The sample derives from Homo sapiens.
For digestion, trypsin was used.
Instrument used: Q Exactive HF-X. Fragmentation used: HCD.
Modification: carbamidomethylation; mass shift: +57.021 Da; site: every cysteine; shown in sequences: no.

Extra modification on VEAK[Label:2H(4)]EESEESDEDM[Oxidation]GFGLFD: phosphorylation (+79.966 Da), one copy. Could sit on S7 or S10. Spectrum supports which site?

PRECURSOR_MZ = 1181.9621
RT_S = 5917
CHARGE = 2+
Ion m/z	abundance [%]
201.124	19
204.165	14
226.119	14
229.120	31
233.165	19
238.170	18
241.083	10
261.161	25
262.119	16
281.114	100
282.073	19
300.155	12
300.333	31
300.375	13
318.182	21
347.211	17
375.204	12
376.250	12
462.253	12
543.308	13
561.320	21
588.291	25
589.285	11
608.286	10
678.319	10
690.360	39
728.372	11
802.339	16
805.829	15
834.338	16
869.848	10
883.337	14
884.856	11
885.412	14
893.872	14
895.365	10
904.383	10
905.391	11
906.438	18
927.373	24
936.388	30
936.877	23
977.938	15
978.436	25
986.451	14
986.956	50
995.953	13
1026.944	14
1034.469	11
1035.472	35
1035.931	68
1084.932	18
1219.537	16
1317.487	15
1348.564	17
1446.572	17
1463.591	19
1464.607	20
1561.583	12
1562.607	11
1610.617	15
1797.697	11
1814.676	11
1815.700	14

b8 at 906.438 and b9 at 1035.472 will fit S10 but will not fit S7. The modified site is S10, giving VEAK[Label:2H(4)]EESEES[Phospho]DEDM[Oxidation]GFGLFD.

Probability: 0.99
Ions assigned: a2 (201.124), b2 (229.120), int GFG (262.119), y2 (281.114), b3 (300.155), int FGL (318.182), int GFGL (375.204), int EAK[Label:2H(4)]E (462.253), b5-H2O (543.308), b5 (561.320), b6 (690.360), y7 (802.339), b14-H3PO4 2+ (805.829), b15-H3PO4 2+ (834.338), b8 (906.438), b17-H3PO4 2+ (936.388), b9 (1035.472), b11-H3PO4 (1219.537), b11 (1317.487), b12-H3PO4 (1348.564), b12 (1446.572), b13-H3PO4 (1463.591), b13 (1561.583), b14-H3PO4 (1610.617)